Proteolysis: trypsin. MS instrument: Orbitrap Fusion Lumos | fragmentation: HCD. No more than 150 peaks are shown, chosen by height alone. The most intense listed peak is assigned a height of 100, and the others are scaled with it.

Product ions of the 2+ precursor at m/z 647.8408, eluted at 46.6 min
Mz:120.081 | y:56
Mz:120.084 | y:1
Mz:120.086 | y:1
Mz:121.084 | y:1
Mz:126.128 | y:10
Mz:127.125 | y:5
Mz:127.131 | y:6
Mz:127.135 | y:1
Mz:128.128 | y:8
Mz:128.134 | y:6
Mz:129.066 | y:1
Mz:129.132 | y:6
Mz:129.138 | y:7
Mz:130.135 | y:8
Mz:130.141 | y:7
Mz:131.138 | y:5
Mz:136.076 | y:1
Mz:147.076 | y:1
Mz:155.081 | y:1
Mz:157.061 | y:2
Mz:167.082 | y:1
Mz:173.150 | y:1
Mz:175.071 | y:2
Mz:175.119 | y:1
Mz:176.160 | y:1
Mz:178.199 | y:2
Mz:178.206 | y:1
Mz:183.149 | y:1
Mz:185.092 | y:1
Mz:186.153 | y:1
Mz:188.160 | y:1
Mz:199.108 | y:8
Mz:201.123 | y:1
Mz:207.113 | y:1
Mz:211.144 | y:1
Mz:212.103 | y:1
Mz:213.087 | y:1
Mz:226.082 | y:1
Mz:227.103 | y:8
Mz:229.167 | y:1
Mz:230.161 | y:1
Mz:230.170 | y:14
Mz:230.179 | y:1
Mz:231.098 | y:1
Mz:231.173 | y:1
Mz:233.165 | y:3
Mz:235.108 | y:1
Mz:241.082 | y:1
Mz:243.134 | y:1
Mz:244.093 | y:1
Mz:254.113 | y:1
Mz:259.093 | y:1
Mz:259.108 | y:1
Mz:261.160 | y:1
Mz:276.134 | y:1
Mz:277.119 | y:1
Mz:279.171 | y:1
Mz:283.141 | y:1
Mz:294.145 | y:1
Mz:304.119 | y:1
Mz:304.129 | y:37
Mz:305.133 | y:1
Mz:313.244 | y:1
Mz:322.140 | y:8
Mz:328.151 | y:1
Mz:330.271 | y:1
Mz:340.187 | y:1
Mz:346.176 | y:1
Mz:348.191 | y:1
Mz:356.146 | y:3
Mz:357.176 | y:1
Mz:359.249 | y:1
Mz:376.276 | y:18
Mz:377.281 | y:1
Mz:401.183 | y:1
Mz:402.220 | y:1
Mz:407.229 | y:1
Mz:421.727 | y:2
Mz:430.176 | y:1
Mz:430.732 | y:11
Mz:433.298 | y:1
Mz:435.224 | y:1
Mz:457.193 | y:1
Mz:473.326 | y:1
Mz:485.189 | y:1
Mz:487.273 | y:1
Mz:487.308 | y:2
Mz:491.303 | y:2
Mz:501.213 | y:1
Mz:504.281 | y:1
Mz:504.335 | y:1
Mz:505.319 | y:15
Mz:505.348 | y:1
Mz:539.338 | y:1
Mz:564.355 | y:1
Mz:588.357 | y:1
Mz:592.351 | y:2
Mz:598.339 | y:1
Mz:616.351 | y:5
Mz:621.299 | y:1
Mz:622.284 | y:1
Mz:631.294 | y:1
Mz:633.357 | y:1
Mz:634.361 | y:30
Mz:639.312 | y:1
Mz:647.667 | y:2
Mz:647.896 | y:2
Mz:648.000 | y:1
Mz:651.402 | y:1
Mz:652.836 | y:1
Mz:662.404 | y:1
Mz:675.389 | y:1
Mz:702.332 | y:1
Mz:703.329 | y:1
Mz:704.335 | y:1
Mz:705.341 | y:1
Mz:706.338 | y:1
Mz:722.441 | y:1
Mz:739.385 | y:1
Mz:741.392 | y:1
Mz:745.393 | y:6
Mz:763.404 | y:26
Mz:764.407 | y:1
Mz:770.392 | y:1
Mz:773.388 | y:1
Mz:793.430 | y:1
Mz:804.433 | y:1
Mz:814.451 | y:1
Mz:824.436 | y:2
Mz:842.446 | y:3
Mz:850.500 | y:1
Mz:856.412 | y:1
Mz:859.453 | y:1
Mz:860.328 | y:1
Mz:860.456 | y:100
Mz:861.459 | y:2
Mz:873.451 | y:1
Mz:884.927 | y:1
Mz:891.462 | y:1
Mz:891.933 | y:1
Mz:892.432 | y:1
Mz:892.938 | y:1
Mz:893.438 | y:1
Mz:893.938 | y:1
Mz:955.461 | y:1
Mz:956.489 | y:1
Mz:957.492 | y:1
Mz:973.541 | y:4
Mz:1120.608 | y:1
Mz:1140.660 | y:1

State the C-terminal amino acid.
K, that is, lysine.

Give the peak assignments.
  120.081 F immonium
  121.084 F immonium+i
  126.128 reporter
  127.125 reporter
  127.131 reporter
  127.135 reporter
  128.128 reporter
  128.134 reporter
  129.132 reporter
  129.138 reporter
  130.135 reporter
  130.141 reporter
  131.138 reporter
  147.076 a(2)
  157.061 b(2)-H2O
  175.071 b(2)
  183.149 internal-LP-CO
  199.108 internal-PE-CO
  207.113 internal-SF-CO
  211.144 internal-LP
  227.103 internal-PE
  230.170 intact tag
  231.098 internal-EE-CO
  231.173 intact tag+i
  233.165 internal-FL-CO
  235.108 internal-SF
  241.082 internal-EE-H2O
  259.093 internal-EE
  261.160 internal-FL
  294.145 a(3)
  304.129 b(3)-H2O
  305.133 b(3)-H2O+i
  322.140 b(3)
  340.187 internal-LPE
  348.191 internal-SFL
  356.146 internal-PEE
  359.249 y(1)-NH3
  376.276 y(1)
  377.281 y(1)+i
  407.229 a(4)
  421.727 y(5)-H2O^2
  430.732 y(5)^2
  435.224 b(4)
  485.189 internal-PEEE
  487.273 y(6)^2
  487.308 y(2)-H2O
  505.319 y(2)
  616.351 y(3)-H2O
  634.361 y(3)
  745.393 y(4)-H2O
  763.404 y(4)
  764.407 y(4)+i
  842.446 y(5)-H2O
  860.456 y(5)
  861.459 y(5)+i
  973.541 y(6)
  1120.608 y(7)

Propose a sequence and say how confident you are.
SSFLPEEEK[TMT6plex] (confidence 99%)

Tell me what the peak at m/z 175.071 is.
Ion: b(2). m/z: 175.071. Corresponds to the first 2 residues (SS), charge 1+.